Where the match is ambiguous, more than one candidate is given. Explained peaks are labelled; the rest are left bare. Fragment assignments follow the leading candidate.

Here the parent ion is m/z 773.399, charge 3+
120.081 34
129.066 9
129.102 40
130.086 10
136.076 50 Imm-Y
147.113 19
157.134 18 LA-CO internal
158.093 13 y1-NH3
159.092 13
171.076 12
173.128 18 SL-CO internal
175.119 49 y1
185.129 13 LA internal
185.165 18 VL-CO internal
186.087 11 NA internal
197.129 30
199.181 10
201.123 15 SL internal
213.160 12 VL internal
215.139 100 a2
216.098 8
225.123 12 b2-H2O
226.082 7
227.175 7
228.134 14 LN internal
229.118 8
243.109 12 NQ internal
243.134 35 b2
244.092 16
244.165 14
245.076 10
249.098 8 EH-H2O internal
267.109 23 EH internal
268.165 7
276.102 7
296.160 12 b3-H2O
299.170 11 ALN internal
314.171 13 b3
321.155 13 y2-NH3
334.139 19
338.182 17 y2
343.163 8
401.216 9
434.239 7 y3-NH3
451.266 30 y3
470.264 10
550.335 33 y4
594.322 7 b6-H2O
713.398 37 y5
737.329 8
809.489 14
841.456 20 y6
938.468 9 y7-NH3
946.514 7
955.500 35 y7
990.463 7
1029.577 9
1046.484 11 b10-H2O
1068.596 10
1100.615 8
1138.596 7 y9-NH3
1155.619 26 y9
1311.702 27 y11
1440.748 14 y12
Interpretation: ELALNAEHEGVSLNQYVLYR
Certainty: high, 99%
Other candidates: n/a
Modified residues: none
Molecular formula: C103H160N28O33
Calculated monoisotopic mass: 2317.1703 Da
Share of listed intensity explained: 67%
Cleavages seen: 12 of 19
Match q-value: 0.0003
From protein: HicB family protein (TDE_0481, Q73QG2)
Location: 92-111
Organism: Treponema denticola
Order not shown by the fragments: E1-L2, L4-H8, G10-V11, S12-L13

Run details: The sample was taken from Treponema denticola ATCC 35405. Proteolysis was carried out with trypsin. Source instrument: Q Exactive.